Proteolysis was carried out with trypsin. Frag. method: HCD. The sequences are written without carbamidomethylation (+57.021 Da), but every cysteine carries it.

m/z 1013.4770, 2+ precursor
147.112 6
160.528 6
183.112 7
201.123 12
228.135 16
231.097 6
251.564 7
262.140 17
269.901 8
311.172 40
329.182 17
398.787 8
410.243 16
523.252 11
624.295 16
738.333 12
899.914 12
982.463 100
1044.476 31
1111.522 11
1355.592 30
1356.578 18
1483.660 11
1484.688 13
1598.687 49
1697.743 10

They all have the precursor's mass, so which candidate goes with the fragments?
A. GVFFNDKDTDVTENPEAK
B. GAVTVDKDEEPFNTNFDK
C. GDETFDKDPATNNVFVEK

B
Compare the matched b and y ions: 1 for A, 15 for B and 1 for C.

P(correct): 99%
Peak identities:
mz,ion
147.112,y1
183.112,int VT-H2O
201.123,int VT
228.135,b3
262.140,y2
311.172,b4-H2O
329.182,b4
410.243,b5-H2O
523.252,y4
624.295,y5
738.333,y6
899.914,y15 2+
982.463,y8
1044.476,b10
1111.522,y9
1355.592,y11
1483.660,y12
1598.687,y13
1697.743,y14